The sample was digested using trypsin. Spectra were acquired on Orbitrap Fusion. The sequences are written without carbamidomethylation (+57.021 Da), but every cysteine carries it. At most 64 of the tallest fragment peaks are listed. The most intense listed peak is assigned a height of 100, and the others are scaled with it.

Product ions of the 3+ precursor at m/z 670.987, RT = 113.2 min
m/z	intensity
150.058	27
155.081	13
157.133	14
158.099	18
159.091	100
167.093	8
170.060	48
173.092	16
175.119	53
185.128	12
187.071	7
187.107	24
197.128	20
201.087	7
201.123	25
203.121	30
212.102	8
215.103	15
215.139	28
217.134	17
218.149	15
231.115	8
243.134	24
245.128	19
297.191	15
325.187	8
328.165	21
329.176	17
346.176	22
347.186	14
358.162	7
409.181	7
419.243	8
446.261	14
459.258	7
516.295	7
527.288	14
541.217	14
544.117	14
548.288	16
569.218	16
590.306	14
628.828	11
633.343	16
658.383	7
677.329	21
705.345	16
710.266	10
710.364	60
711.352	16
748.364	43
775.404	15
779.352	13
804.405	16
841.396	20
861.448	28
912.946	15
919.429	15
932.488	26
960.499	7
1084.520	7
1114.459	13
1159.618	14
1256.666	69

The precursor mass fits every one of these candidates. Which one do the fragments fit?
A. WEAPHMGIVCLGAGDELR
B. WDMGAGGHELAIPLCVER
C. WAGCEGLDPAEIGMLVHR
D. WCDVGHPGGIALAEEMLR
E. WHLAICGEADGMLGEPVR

Chosen: D (WCDVGHPGGIALAEEMLR). A count of matched b and y ions gives 2 for A, 2 for B, 2 for C, 11 for D and 2 for E.

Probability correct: 99%
Annotated peaks:
m/z 159.091: imm. W
m/z 175.119: y1
m/z 212.102: int(PGG)
m/z 325.187: int(PGGI)
m/z 409.181: int(DVGH)
m/z 419.243: y3
m/z 548.288: y4
m/z 677.329: y5
m/z 748.364: y6
m/z 775.404: y15++
m/z 861.448: y7
m/z 912.946: y17++
m/z 932.488: y8
m/z 1159.618: y11
m/z 1256.666: y12